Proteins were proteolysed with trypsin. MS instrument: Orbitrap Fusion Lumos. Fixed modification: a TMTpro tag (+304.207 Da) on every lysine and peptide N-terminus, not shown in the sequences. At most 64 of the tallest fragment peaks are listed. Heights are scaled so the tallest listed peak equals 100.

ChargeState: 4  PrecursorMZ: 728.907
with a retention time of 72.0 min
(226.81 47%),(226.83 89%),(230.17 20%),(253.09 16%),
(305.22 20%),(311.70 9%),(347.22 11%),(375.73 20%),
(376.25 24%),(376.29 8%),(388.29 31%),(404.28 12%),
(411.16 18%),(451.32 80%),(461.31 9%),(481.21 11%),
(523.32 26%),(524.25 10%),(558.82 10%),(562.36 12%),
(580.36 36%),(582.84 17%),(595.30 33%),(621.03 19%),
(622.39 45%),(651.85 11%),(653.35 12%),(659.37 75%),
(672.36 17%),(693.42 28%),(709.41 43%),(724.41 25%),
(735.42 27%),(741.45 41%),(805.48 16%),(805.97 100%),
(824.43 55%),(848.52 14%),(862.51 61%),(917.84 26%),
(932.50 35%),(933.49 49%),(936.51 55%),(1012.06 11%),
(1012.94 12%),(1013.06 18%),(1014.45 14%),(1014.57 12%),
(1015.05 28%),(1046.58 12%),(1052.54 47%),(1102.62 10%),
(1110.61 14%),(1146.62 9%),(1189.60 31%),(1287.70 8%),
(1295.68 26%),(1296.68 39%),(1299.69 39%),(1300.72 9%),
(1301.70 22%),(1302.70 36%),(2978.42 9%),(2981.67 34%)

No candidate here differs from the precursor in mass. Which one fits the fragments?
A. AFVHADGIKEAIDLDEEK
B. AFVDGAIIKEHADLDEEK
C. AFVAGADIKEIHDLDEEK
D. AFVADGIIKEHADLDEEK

C
Matched b and y ions per candidate: 12 for A, 12 for B, 23 for C and 14 for D.

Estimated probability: 99%
Ions assigned: 253.09 = HD internal | 305.22 = intact tag | 376.25 = b1 | 451.32 = y1 | 481.21 = HDLD internal | 523.32 = b2 | 562.36 = y2-H2O | 580.36 = y2 | 595.30 = y7^2 | 621.03 = b12^3 | 622.39 = b3 | 651.85 = y8^2 | 659.37 = b13^3 | 693.42 = b4 | 709.41 = y3 | 724.41 = precursor-H2O^4 | 735.42 = b15^3 | 741.45 = b9^2 | 805.97 = b10^2 | 824.43 = y4 | 862.51 = b11^2 | 936.51 = b7 | 1046.58 = y12^2 | 1052.54 = y6 | 1102.62 = b15^2 | 1110.61 = y14^2 | 1189.60 = y7 | 1302.70 = y8